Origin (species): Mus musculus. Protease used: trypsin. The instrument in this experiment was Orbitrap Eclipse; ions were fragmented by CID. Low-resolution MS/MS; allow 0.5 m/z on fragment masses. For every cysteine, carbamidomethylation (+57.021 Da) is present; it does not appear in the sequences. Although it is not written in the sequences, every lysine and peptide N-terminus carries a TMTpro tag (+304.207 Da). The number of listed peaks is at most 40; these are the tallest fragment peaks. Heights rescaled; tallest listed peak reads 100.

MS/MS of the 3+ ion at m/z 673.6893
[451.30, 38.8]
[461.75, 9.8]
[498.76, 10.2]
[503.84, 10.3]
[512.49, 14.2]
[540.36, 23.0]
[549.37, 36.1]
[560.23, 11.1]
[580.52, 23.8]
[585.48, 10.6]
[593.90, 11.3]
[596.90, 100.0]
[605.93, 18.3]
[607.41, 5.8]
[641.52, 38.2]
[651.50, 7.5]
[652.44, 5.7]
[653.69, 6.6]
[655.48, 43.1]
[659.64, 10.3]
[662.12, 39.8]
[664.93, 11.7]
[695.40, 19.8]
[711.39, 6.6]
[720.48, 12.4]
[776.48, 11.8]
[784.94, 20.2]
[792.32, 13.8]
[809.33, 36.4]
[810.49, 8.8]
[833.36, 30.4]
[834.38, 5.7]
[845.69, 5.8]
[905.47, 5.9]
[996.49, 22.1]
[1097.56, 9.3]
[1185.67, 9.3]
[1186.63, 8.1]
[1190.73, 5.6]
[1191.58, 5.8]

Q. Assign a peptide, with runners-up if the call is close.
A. AEGDGVYTLNDEK
ID confidence: confident, 99%

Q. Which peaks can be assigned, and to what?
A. 451.30 -> y1, 461.75 -> y5++, 498.76 -> b7++, 512.49 -> y6++, 540.36 -> b8-H2O++, 549.37 -> b8++, 593.90 -> y7++, 596.90 -> b9-H2O++, 605.93 -> b9++, 653.69 -> b10-H2O++, 695.40 -> y3, 711.39 -> b11-H2O++, 720.48 -> b11++ or y10-H2O++, 784.94 -> b12++, 792.32 -> y4-NH3, 809.33 -> y4, 810.49 -> y4 13C, 833.36 -> b6, 834.38 -> b6 13C, 905.47 -> y5-NH3, 996.49 -> b7, 1097.56 -> b8